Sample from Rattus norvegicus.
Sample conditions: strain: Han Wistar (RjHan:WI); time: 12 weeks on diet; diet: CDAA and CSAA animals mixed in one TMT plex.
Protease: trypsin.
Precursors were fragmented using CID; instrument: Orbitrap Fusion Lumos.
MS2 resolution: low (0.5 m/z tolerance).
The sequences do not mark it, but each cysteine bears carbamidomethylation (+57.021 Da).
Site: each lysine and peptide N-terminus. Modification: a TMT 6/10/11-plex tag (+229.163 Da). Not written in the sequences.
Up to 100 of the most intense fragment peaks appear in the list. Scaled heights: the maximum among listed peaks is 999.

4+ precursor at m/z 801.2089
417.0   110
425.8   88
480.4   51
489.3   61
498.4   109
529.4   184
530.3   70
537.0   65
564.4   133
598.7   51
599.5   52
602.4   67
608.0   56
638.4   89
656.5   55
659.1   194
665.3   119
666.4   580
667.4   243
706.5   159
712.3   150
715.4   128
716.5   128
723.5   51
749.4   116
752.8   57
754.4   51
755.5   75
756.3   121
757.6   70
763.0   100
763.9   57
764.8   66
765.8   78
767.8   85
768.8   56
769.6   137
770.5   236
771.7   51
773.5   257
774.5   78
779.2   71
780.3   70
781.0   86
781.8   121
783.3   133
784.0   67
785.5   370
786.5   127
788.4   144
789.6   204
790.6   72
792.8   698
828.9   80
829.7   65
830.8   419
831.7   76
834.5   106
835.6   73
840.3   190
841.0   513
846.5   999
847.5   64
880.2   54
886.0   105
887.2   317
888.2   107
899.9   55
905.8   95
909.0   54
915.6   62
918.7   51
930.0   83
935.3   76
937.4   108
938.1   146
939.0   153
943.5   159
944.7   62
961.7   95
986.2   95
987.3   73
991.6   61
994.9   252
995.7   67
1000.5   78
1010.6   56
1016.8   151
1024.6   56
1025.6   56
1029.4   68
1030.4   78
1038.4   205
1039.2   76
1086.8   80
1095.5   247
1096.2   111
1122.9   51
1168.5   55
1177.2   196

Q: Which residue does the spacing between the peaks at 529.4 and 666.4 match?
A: Spacing 137.0 -> histidine (H), residue mass 137.1.

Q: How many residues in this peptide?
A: Residues: 22.

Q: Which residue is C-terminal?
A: Lysine, i.e. K.

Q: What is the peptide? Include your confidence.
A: SIVHPSYNSNTLNNDIMLIKLK
Chance of being right: 0.99
Not ruled out: -

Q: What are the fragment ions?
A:
| m/z | ion |
|---|---|
| 489.3 | y2 +LK |
| 846.5 | y3 +K |
| 659.1 | y7++ |
| 716.5 | y8++ +D |
| 773.5 | y9++ +N |
| 830.8 | y10++ +N |
| 887.2 | y11++ +L |
| 994.9 | y13++ +NT |
| 1038.4 | y14++ +S |
| 1095.5 | y15++ +N |
| 529.4 | b3 +SIV |
| 666.4 | b4 +H |
| 425.8 | b6++ +PS |
| 564.4 | b8++ +YN |
| 715.4 | b11++ +SNT |
| 828.9 | b13++ +LN |
| 886.0 | b14++ +N |
| 943.5 | b15++ +D |
| 706.5 | b11-H2O++ |
| 530.3 | b3 13C |
| 667.4 | b4 13C |
| 847.5 | y3 13C |

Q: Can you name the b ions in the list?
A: b3, b4, b6, b8, b11, b13, b14 and b15.

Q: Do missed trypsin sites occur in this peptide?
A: The number of missed sites is 1: after K20.